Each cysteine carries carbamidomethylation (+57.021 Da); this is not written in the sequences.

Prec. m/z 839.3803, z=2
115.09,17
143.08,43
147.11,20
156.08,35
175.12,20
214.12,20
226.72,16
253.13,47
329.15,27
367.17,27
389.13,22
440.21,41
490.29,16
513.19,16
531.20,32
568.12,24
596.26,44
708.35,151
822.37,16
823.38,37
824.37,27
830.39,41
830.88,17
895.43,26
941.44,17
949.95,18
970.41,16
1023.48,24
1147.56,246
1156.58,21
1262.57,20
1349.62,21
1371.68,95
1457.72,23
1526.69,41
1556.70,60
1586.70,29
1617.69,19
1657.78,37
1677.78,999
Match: AAADSDPNLDPLMNPH
Certainty: very high, 99%
Lower-ranked matches: none in contention
Monoisotopic mass: 1676.7464 Da | Precursor error: -0.2 ppm | Bonds covered: 9 of 15 | Taxon: Homo sapiens | Precursor neutral mass: 1676.746 Da
Peak assignments: 156.08 is y1, 253.13 is y2, 367.17 is y3, 708.35 is y6, 823.38 is y7, 1147.56 is y10, 1349.62 is y12, 143.08 is b2, 214.12 is b3, 329.15 is b4, 531.20 is b6, 970.41 is b10, 513.19 is b6-H2O, 115.09 is a2, 389.13 is ADSD internal, 440.21 is DPNL internal

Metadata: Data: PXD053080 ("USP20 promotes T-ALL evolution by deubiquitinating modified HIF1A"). This sample is of Homo sapiens origin. Recorded for this sample: material: cell lysate immunoprecipitate; genotype: USP20-Flag overexpression; treatment: anti-Flag (USP20-Flag) pull-down. The digestion used trypsin. The instrument was Orbitrap Exploris 480. Fragment peaks have been charge-reduced to 1+ wherever their charge could be determined.